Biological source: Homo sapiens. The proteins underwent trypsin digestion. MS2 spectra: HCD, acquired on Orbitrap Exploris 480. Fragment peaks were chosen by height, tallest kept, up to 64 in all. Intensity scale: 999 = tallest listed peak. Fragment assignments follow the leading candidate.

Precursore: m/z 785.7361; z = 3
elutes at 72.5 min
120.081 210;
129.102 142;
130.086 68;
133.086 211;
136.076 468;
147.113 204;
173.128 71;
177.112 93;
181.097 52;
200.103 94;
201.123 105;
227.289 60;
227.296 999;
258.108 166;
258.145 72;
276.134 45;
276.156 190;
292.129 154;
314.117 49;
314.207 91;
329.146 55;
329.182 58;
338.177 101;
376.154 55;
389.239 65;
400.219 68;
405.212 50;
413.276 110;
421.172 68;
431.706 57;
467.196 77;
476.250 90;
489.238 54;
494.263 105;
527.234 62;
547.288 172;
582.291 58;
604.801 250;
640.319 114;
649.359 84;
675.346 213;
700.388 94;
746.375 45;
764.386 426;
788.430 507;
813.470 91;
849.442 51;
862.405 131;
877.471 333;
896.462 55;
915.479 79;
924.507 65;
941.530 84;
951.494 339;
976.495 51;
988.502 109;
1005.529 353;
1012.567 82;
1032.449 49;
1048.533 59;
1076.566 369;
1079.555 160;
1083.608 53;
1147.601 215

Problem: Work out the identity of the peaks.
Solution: b(7) = 788.430, immonium Y = 136.076, y(6) = 764.386, y(9) = 1076.566, y(8) = 1005.529, b(8) = 951.494, y(7) = 877.471, b(10)++ = 604.801, y(10) = 1147.601, b(6) = 675.346, immonium F = 120.081, y(1) = 147.113, y(2) = 276.156, b(5) = 547.288, int(QE) = 258.108, b(9) = 1079.555, int(YQ) = 292.129, y(1)-H2O = 129.102, b(11)++ = 640.319, y(8)-NH3 = 988.502, y(8)-H2O++ = 494.263, b(6)++ = 338.177, int(AQ) = 200.103, y(6)-CH4SO = 700.388, y(7)-CH4SO = 813.470, b(8)++ = 476.250, y(5) = 649.359, y(8)-CH4SO = 941.530, y(9)-CH4SO = 1012.567, y(2)-H2O = 258.145, int(YQE) = 421.172, b(4) = 400.219, y(1)-NH3 = 130.086, y(3) = 389.239, b(3) = 329.182, int(QEA) = 329.146, int(LDM(+15.99)) = 376.154, int(LDM(+15.99)L) = 489.238, y(10)-CH4SO = 1083.608, int(QLY) = 405.212, int(FQ) = 276.134, y(6)-H2O = 746.375

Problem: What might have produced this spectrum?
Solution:
- KAEAFQLYQEAAQLDM(+15.99)LLEK 0.99

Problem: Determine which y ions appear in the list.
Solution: y1, y2, y3, y5, y6, y7, y8, y9 and y10.

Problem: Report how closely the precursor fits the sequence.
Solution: Since the calculated m/z is 785.7349, the error works out to +1.6 ppm.

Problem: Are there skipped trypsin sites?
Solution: n = 1; after K1.